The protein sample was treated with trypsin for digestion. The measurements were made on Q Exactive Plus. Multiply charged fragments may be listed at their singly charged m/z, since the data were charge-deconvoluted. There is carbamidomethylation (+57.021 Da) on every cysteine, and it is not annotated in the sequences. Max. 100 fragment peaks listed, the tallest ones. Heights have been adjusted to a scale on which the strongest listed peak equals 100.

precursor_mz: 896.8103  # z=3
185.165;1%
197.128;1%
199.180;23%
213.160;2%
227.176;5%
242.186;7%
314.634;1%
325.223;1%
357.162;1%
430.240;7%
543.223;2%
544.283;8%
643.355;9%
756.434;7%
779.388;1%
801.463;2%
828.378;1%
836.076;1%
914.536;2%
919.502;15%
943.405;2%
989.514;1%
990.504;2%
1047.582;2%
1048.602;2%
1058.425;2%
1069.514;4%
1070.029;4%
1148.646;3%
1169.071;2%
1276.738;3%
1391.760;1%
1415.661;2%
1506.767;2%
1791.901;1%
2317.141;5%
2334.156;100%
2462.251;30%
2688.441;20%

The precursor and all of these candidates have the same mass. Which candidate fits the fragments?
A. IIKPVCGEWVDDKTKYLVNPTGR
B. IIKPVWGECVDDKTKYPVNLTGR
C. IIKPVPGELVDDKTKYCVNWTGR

Answer: A, IIKPVCGEWVDDKTKYLVNPTGR.

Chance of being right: 0.99
Annotation: 185.17 [internal-LV-CO], 197.13 [internal-PV], 199.18 [a2], 213.16 [internal-LV], 227.18 [b2], 242.19 [internal-IK], 325.22 [internal-KPV], 357.16 [internal-PVC], 430.24 [y4], 543.22 [internal-PVCGE], 544.28 [y5], 643.36 [y6], 756.43 [y7], 919.50 [y8], 989.51 [y17^2], 1047.58 [y9], 1069.51 [y18^2], 1148.65 [y10], 1276.74 [y11], 1391.76 [y12], 1506.77 [y13], 2317.14 [y20-NH3], 2334.16 [y20], 2462.25 [y21]